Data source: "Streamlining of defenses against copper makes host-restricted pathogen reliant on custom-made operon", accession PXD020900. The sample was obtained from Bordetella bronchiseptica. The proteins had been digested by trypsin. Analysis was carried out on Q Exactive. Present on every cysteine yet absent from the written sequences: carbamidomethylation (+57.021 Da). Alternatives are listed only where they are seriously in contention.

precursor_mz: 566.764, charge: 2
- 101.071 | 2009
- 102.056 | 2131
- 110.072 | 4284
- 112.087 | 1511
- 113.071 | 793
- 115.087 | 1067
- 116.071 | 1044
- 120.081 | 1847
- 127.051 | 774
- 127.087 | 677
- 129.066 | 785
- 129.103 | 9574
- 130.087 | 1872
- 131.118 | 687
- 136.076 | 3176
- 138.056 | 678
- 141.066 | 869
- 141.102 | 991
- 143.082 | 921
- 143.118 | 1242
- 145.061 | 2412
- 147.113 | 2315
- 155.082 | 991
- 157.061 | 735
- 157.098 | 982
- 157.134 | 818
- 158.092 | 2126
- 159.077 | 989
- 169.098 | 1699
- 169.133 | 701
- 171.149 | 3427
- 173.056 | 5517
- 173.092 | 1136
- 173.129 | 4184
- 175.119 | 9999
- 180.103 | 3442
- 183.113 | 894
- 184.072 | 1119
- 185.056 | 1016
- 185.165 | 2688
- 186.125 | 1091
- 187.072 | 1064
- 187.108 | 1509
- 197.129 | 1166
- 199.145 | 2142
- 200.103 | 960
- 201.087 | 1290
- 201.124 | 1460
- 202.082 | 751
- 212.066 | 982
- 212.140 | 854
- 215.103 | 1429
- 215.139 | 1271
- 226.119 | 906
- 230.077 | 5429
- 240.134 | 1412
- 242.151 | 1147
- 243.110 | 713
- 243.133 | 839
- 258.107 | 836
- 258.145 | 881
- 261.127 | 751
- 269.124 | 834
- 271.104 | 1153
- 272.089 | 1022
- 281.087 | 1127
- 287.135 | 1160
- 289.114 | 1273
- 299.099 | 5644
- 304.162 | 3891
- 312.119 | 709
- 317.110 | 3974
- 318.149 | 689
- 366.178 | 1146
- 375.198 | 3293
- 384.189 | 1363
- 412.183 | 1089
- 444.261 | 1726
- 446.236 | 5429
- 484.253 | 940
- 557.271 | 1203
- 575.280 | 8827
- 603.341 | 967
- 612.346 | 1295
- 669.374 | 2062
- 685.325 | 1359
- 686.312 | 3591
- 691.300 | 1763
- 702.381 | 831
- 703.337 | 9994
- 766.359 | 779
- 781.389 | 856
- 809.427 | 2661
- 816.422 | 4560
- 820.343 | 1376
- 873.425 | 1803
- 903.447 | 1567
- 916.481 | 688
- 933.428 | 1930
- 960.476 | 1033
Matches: {"DGGSLQEAAER": "99%"}
Elemental formula: C44H73N15O20 | Theoretical neutral mass: 1131.5156 Da | Explained intensity: 53% | Neutral mass: 1131.513 Da
Peak annotations: y1 (175.119), y2 (304.162), y3 (375.198), y4 (446.236), y5 (575.280), y6 (703.337), y7 (816.422), y8 (903.447), y9 (960.476), b2 (173.056), b3 (230.077), b4 (317.110), y1-NH3 (158.092), y2-NH3 (287.135), y5-H2O (557.271), y6-H2O (685.325), y6-NH3 (686.312), b3-H2O (212.066), b4-H2O (299.099), b5-H2O (412.183), a2 (145.061), a3 (202.082), a4 (289.114), int AA-CO (115.087), int AA (143.082), int EA-CO (173.092), int SL-CO (173.129), int SL-H2O (183.113), int EA (201.087), int SL (201.124), int GSL-H2O (240.134), int LQ (242.151), int QE (258.107), int GSL (258.145), imm. Q (101.071), imm. E (102.056), imm. R-NH3 (112.087)